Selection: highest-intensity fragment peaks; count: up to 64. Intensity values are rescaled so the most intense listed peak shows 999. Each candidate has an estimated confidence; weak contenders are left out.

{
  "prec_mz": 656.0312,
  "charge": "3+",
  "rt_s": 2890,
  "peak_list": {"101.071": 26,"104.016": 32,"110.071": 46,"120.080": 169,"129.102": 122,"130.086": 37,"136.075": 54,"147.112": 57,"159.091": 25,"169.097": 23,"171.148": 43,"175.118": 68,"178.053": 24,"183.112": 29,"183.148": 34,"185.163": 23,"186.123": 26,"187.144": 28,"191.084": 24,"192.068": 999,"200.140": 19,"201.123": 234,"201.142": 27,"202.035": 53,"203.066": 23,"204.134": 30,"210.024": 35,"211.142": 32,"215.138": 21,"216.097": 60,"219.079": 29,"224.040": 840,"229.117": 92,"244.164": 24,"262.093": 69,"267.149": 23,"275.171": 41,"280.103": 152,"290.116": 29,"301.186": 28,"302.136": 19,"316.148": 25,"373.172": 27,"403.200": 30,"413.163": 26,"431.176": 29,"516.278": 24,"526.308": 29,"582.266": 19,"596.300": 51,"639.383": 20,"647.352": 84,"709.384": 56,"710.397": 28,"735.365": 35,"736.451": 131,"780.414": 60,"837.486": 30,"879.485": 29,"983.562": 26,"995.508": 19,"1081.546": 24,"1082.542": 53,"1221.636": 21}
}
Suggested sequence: M[Oxidation]AALIQSGLDLTPIITHR
Conf.: probable
Mods: oxidation on M1
Elemental formula: C86H148N24O26S
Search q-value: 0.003
Order not fixed by the main ion series: M1-A2, Q6-L11, I15-H17
Peak assignments: 175.118 y1, 526.308 y4, 639.383 y5, 736.451 y6, 837.486 y7, 219.079 b2, 290.116 b3, 403.200 b4, 516.278 b5, 191.084 a2, 101.071 imm(Q), 110.071 imm(H)
Probably mixed in: DLSDVALSSFAGK/2 at m/z 655.34, with 147.112 y1, 204.134 y2, 229.117 b2, 275.171 y3, 316.148 b3, 431.176 b4, 596.300 y6, 709.384 y7, 879.485 y9, 1081.546 y11

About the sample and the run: The enzyme used for digestion was trypsin. Tandem mass spectra were obtained on Q Exactive HF.